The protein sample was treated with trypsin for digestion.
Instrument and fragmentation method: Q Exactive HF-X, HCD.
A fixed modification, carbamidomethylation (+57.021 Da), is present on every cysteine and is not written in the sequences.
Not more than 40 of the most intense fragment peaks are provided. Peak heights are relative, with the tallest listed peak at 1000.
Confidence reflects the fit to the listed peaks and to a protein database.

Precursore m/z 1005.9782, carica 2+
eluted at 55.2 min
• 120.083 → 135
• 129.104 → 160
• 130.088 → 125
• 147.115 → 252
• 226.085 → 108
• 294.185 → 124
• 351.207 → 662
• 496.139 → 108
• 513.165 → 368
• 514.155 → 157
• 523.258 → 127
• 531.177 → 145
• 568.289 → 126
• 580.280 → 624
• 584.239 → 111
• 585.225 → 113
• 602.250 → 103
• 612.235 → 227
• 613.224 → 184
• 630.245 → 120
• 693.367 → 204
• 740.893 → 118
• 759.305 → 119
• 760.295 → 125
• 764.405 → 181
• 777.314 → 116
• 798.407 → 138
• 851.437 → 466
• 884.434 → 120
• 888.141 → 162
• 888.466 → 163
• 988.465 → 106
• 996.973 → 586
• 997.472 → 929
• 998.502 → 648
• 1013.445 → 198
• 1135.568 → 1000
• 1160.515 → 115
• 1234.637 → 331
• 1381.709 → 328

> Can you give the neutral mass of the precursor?
2009.942 Da = 2 × (m/z − 1.00728).

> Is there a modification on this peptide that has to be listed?
No reportable modification.

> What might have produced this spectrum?
ENGDDVFVHFSAIGGDGFK
Match confidence: 0.99
Not ruled out: none close

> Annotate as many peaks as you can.
120.083 -> imm. F | 129.104 -> y1-H2O | 130.088 -> y1-NH3 | 147.115 -> y1 | 226.085 -> b2-H2O | 294.185 -> y2 | 351.207 -> y3 | 513.165 -> b5-H2O | 523.258 -> y5 | 531.177 -> b5 | 568.289 -> y11++ | 580.280 -> y6 | 602.250 -> a6 | 612.235 -> b6-H2O | 613.224 -> b6-NH3 | 630.245 -> b6 | 693.367 -> y7 | 740.893 -> y14++ | 759.305 -> b7-H2O | 760.295 -> b7-NH3 | 764.405 -> y8 | 777.314 -> b7 | 798.407 -> y15++ | 851.437 -> y9 | 884.434 -> y17++ | 996.973 -> precursor-H2O++ | 997.472 -> precursor-NH3++ | 998.502 -> y10 | 1013.445 -> b9 | 1135.568 -> y11 | 1160.515 -> b10 | 1234.637 -> y12 | 1381.709 -> y13

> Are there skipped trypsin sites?
None.

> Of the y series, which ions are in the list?
y1, y2, y3, y5, y6, y7, y8, y9, y10, y11, y12, y13, y14, y15 and y17.

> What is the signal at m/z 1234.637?
The ion at m/z 1234.637 is y12, corresponding to the last 12 residues (VHFSAIGGDGFK), charge 1+.

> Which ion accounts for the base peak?
The signal at m/z 1135.568 is annotated y11: the last 11 residues (HFSAIGGDGFK), charge 1+.